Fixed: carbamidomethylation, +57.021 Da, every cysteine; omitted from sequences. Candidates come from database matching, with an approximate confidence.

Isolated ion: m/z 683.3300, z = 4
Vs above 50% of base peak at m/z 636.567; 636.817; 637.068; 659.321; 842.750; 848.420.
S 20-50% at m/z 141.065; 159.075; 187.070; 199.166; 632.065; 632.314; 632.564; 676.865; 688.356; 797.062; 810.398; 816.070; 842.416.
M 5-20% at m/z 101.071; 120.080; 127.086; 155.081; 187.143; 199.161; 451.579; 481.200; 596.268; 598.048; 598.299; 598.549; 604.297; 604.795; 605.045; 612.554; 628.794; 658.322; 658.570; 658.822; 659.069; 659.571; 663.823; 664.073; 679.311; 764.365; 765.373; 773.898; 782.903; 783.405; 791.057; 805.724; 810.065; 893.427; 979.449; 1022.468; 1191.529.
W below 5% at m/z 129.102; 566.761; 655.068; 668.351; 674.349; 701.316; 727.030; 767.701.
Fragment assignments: y12^2 (676.865), y12^3 (451.579), y14^2 (782.903), y19^3 (688.356), y23^4 (612.554), y24^4 (636.817), b2 (187.070), y1-H2O (129.102), y12-NH3^2 (668.351), y14-H2O^2 (773.898), a2 (159.075), y24^4 isotope (637.068), y14^2 isotope (783.405)
Possible identities:
1. GEPGPN(+0.98)DVRGGEPDGSARRPRPPCAK - 50%
2. GEPGPNDVRGGEPDGSARRPRPPCAK via the M+1 peak - 10%
3. something else - 40%
Deamidation and a 13C precursor both add about 1 Da.
Measured neutral mass: 2729.291 Da

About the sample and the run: The sample under study is from Homo sapiens. Digested with trypsin. Fragmentation was done with HCD.